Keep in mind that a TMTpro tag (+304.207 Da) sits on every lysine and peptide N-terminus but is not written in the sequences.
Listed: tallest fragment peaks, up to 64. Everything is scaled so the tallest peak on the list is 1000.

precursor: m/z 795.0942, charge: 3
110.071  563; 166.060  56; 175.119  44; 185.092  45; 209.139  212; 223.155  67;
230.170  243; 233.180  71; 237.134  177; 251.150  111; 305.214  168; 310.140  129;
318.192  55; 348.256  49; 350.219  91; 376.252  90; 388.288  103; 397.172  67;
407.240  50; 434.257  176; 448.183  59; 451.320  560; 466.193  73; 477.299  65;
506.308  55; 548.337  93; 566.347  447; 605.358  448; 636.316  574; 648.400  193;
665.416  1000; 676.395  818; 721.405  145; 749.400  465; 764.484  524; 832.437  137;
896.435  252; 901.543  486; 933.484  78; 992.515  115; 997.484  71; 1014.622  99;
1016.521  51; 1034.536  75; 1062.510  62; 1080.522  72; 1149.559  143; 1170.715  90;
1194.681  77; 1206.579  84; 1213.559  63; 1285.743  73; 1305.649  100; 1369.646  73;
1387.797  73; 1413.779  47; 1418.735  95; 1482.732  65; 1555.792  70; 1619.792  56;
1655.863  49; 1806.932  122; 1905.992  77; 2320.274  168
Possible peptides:
1. ESDIM(ox)TTN(deam)GVIHVVDK, 99%
PTMs: oxidation on M5 and deamidation on N8; Molecular formula: C90[13C]14H173N21[15N]4O35S; Error: +0.4 ppm; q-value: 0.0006; Organism: Mus musculus
Fragment annotation:
m/z 665.42: y3
m/z 636.32: b3
m/z 110.07: Imm-H
m/z 451.32: y1
m/z 764.48: y4
m/z 901.54: y5
m/z 749.40: b4
m/z 566.35: y2
m/z 896.44: b5
m/z 209.14: internal-HV-28
m/z 237.13: internal-HV
m/z 434.26: b1
m/z 305.21: tag ion
m/z 721.41: a4
m/z 1149.56: b8-64
m/z 832.44: b5-64
m/z 251.15: internal-IH
m/z 1305.65: b10-64
m/z 1014.62: y6
m/z 1418.74: b11-64
m/z 548.34: y2-18
m/z 350.22: internal-VIH
m/z 1170.72: y8
m/z 1206.58: b9-64
m/z 933.48: b6-64
m/z 1034.54: b7-64
m/z 1285.74: y9
m/z 1369.65: b10
m/z 1080.52: b7-18
m/z 997.48: b6
m/z 1555.79: b12-64
m/z 223.16: internal-IH-28
m/z 1482.73: b11
m/z 1213.56: b8
m/z 1619.79: b12
m/z 407.24: internal-GVIH

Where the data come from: Sample source (organism): Mus musculus. Conditions of this sample: strain: C57BL/6J; genotype: wild type; mixed in run: ages 6, 15, 24 and 30 months. Enzyme: trypsin. Spectra from Orbitrap Fusion Lumos.